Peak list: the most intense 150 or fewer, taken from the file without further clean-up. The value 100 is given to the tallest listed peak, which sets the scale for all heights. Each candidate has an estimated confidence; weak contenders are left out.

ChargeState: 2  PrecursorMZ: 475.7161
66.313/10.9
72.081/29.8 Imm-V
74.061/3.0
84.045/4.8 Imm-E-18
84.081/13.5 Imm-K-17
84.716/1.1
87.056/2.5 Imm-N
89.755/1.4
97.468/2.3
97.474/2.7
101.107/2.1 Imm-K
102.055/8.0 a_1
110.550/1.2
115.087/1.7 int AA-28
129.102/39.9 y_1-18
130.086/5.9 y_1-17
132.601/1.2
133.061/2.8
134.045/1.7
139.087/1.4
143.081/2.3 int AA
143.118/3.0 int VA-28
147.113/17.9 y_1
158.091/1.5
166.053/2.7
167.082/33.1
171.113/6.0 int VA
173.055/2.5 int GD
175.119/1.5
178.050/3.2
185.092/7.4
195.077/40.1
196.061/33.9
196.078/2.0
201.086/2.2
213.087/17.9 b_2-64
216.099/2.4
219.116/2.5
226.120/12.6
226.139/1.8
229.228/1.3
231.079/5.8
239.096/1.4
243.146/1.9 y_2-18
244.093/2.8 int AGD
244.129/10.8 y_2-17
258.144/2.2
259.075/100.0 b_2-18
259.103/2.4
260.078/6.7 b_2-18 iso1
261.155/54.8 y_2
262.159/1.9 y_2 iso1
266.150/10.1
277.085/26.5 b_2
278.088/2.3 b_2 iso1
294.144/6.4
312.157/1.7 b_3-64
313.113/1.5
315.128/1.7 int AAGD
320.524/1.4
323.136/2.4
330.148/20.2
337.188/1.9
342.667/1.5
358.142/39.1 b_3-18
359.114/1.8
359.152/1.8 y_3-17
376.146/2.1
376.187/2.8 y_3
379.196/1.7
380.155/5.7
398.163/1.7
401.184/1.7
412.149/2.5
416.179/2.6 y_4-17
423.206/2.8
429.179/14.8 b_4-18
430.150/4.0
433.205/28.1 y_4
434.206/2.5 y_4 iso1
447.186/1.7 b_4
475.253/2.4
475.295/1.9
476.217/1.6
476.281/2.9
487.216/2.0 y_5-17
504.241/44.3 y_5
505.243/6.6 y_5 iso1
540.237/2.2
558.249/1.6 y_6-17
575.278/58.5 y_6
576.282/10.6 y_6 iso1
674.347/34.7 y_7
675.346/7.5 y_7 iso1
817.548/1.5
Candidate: EM[+15.9949]VAAGDNK
ID confidence: 99%
Next best: none
Modifications: oxidation on M2
Calculated monoisotopic mass: 949.4175 Da
Share of listed intensity explained: 70%
Backbone bonds with an ion: 7 of 8
Protein: Glutaminase kidney isoform, mitochondrial (Gls, D3Z7P3)
Position in protein: 127-135
Protein's organism: Mus musculus
Measured neutral mass: 949.418 Da

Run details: In terms of species, the sample is from Mus musculus. Conditions of this sample: genotype: wild type. For digestion, trypsin was used. The instrument in this experiment was Q Exactive Plus; ions were fragmented by HCD.